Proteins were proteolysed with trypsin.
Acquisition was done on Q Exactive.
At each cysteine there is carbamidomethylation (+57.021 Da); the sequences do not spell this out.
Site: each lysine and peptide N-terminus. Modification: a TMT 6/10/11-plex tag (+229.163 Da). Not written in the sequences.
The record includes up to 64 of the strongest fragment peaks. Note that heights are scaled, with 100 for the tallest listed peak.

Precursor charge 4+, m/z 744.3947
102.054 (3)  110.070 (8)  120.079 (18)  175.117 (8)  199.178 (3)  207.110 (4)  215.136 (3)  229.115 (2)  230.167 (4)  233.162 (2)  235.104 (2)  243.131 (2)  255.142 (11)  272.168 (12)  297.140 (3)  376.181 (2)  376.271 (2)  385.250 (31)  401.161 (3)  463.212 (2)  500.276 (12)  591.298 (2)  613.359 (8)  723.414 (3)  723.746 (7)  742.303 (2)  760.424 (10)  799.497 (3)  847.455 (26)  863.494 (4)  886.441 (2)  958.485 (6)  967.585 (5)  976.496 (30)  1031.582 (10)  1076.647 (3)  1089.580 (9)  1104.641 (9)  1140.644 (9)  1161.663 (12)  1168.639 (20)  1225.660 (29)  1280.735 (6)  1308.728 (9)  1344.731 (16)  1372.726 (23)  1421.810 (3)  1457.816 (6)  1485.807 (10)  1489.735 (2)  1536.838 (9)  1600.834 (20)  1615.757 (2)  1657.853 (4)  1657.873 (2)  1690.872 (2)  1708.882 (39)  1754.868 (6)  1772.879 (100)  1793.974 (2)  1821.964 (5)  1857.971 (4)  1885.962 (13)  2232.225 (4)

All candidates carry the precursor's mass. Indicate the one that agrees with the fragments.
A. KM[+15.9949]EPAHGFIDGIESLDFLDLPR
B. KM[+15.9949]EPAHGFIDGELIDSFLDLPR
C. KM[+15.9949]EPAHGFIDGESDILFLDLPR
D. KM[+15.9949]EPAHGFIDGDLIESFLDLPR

Select D (KM[+15.9949]EPAHGFIDGDLIESFLDLPR). Ion types: b and y; matched: 15 for A, 16 for B, 15 for C and 19 for D.

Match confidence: 0.99
Labelled peaks: imm E (102.054); imm H (110.070); imm F (120.079); y1 (175.117); internal-SF-CO (207.110); internal-IE-CO (215.136); internal-ID (229.115); cleaved tag (230.167); internal-SF (235.104); internal-IE (243.131); y2-NH3 (255.142); y2 (272.168); internal-FID (376.181); y3 (385.250); internal-IDGD (401.161); internal-SFLD (463.212); y4 (500.276); y5 (613.359); y6 (760.424); b3-CH4SO (799.497); y7 (847.455); b3 (863.494); y8-H2O (958.485); b5-CH4SO (967.585); y8 (976.496); b5 (1031.582); y9 (1089.580); b6-CH4SO (1104.641); a6 (1140.644); b7-CH4SO (1161.663); b6 (1168.639); b7 (1225.660); b8-CH4SO (1308.728); a8 (1344.731); b8 (1372.726); b9-CH4SO (1421.810); a9 (1457.816); b9 (1485.807); y13 (1489.735); b10-CH4SO (1536.838); b10 (1600.834); b11 (1657.853); b12-CH4SO (1708.882); b12-H2O (1754.868); b12 (1772.879); b13-CH4SO (1821.964); a13 (1857.971); b13 (1885.962)